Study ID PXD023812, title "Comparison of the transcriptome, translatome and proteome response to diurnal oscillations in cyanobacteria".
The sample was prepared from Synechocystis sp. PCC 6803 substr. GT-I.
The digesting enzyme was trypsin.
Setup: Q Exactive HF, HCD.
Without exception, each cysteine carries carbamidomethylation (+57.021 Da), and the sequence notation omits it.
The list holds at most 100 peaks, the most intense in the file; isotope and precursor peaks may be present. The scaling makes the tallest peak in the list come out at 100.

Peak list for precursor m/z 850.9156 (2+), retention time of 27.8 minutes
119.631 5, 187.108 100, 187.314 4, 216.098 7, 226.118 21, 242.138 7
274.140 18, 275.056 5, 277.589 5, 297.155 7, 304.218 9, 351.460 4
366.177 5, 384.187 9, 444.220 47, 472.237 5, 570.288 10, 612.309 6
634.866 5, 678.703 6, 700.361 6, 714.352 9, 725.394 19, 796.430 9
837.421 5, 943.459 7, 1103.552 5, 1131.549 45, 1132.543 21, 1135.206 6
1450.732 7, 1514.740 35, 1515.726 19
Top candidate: RTADPAIAM[+15.9949]STPQASPA 0.99
Modified residues: oxidation on M9
Molecular formula: C70H117N21O26S
Calculated monoisotopic mass: 1699.8199 Da
Precursor mass error: -1.9 ppm
Explained intensity: 72%
Backbone bonds with an ion: 8 of 16
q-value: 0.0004
Protein: Ribonuclease Z (rnz, Q55132)
Position in protein: 310-326
Protein's organism: Synechocystis sp.
Precursor neutral mass: 1699.817 Da
Residues the ladder does not order: R1-D4, P5-A6, S10-T11, P12-A14, P16-A17
Labelled peaks: 187.108: y2 | 226.118: internal PQ | 274.140: y3 | 297.155: internal PQA | 384.187: internal PQAS | 444.220: b4 | 472.237: b9^2+ | 570.288: y6 | 612.309: b6 | 714.352: b14^2+ | 725.394: b7 | 796.430: b8 | 943.459: b9 | 1103.552: a11 | 1131.549: b11 | 1132.543: b11 M+1 | 1450.732: b15-64